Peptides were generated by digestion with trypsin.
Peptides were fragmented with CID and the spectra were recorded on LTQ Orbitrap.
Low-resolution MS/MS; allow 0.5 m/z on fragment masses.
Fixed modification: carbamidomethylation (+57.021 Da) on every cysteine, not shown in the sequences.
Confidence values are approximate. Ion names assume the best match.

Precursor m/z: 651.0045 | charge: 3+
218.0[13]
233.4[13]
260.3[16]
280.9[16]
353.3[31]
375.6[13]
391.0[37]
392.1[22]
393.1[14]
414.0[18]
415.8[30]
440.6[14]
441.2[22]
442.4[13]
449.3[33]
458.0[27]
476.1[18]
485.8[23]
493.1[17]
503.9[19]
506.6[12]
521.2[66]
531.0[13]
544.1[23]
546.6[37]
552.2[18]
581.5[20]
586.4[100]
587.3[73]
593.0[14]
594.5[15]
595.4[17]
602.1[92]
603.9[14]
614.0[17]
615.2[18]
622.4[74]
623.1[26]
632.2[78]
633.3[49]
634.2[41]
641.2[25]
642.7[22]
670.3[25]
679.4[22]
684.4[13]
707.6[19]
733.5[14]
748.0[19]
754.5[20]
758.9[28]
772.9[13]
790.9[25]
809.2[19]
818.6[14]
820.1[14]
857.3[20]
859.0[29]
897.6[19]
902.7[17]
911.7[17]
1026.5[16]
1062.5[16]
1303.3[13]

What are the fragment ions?
602.1 y(11)^2+, 859.0 y(15)^2+, 622.4 y(16)^3+, 391.0 b(3), 552.2 b(9)^2+, 632.2 b(5)-NH3

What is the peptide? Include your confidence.
SFREEVPEEAYTVPIGK (0.90)

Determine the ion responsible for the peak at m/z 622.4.
That peak, m/z 622.4, is y(16)^3+: the last 16 residues (FREEVPEEAYTVPIGK), charge 3+.

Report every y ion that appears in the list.
y11, y15 and y16.

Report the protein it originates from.
Pyruvate dehydrogenase E1 component beta subunit (C8U37_101218, A0A2T5IRC7), residues 179 to 195.

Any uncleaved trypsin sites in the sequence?
1, located after R3.